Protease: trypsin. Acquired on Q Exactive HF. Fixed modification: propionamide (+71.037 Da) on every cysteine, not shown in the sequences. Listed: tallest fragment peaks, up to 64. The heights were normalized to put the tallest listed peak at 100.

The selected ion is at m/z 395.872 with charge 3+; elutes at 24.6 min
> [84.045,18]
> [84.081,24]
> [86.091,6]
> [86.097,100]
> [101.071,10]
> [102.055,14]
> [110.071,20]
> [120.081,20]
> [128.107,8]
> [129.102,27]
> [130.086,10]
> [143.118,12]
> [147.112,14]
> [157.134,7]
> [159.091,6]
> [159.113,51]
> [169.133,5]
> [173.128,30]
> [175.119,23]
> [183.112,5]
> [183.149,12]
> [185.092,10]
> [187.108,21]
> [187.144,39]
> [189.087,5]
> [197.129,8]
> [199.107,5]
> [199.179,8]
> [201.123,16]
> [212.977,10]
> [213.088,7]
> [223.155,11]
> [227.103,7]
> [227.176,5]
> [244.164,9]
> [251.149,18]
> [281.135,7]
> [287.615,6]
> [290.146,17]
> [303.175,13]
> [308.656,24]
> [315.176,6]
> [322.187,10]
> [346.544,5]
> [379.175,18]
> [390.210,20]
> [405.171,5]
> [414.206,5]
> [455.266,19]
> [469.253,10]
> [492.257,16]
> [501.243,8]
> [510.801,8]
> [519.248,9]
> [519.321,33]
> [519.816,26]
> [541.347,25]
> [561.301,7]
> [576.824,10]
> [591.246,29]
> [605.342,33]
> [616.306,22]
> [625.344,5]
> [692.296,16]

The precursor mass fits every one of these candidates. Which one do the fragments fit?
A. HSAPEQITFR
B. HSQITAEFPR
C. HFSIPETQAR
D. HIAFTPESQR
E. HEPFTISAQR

D, sequence HIAFTPESQR.

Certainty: 99%
Peak assignments:
86.097	imm(L/I)
308.656	y5++
175.119	y1
616.306	y5
390.210	y3
110.071	imm(H)
120.081	imm(F)
84.045	imm(E-H2O)
251.149	b2
102.055	imm(E)
303.175	y2
223.155	a2
101.071	imm(Q)
469.253	b4
322.187	b3
519.248	y4
501.243	y4-H2O